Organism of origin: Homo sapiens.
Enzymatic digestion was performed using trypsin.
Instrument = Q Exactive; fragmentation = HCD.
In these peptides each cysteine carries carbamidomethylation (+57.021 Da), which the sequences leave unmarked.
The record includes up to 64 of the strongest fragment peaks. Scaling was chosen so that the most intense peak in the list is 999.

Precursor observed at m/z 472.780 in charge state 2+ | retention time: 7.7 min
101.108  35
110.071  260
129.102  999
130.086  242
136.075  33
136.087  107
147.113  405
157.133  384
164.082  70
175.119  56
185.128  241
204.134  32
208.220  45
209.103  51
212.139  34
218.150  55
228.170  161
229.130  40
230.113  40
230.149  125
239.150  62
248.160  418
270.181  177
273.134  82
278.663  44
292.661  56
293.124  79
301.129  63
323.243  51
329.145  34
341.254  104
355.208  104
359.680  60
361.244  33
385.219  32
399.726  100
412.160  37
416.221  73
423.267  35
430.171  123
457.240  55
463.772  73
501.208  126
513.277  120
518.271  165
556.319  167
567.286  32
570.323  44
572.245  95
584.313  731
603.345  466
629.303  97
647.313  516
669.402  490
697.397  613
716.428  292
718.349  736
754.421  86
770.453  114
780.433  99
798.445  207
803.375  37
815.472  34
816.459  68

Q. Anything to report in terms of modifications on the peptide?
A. Modifications to report: none.

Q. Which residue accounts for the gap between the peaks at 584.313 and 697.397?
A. For a gap of 113.084, the match is leucine or isoleucine (L/I), with residue mass 113.084.

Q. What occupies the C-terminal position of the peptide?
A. K, lysine.

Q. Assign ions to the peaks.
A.
y1 +K 147.113
y2 +T 248.160
y3 +I 361.244
b3 +VRE 385.219
b4 +Q 513.277
b5 +A 584.313
b5(2+) 292.661
b6 +I 697.397
b7 +T 798.445
b7(2+) 399.726
y1-H2O 129.102
y1-NH3 130.086
y2-H2O 230.149
b2-NH3 239.150
b5-NH3 567.286
b7-H2O 780.433
a5 556.319
a6 669.402
a7 770.453
parent-H2O(2+) 463.772
internal-EQA 329.145
imm(K) 101.108

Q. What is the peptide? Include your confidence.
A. VREQAITK, 99%